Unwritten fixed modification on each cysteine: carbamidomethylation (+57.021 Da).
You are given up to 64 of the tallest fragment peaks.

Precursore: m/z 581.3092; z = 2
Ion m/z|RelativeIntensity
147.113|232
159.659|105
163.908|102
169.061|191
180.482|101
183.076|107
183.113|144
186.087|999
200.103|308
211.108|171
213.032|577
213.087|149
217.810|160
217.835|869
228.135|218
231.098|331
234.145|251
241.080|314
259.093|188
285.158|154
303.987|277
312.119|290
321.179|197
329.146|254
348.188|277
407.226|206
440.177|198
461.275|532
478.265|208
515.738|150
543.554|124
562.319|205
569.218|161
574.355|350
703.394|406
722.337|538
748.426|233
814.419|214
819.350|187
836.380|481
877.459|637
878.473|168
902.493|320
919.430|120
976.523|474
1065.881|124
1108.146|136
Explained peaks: 147.113 y1, 234.145 y2, 321.179 y3, 562.319 y5, 748.426 y7, 877.459 y8, 976.523 y9, 186.087 b2, 285.158 b3, 169.061 b2-NH3
Best match: GQVESVLQSSK
Probability: 99%
Lower-ranked matches: -
Modifications: none
Formula: C48H84N14O19
Precursor mass error: +0.1 ppm
Matched intensity: 27%
Backbone bonds with an ion: 7 of 10
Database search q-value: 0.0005
Source protein: Protein PALS1 (pals1b, A0A8M1NWX5)
Position in protein: 155-165
Stretches of unproven order: G1-Q2, S5-V6, L7-Q8
Probable co-eluting peptide: EEAQEILNSK (2+), giving 259.093 b2, 348.188 y3, 461.275 y4, 574.355 y5, 902.493 y8

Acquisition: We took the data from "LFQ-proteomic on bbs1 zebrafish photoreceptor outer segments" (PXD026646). Sample from Danio rerio. Conditions of this sample: material: photoreceptor outer segments (retina); genotype: wild type sibling; time: adult, 5 months; extract: sucrose gradient enriched outer segments. The sample was digested using trypsin. For these measurements the instrument was Q Exactive HF and fragmentation was done by HCD.